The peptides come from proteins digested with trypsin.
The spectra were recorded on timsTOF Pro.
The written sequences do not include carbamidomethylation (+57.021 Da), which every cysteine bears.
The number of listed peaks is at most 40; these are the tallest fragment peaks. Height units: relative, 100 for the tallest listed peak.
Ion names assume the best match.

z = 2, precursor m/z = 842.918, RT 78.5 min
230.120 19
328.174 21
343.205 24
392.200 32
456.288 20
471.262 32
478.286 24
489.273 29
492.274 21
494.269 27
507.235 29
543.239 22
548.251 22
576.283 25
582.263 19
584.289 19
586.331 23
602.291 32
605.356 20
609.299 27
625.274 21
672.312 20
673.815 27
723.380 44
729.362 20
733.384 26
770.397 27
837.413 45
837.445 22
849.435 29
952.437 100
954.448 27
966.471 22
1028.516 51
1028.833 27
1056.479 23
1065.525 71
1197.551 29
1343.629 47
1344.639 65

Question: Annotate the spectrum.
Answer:
ion	m/z
int IFM	392.200
b4-H2O	471.262
b4	489.273
y4	494.269
b5-H2O	602.291
y5	609.299
y11(2+)	672.312
b6	733.384
y7	837.413
y8	952.437
y9	1065.525
y11	1343.629
y11 iso1	1344.639

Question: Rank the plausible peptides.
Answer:
1) EVIFMIDDIDGVYR (confidence 99%)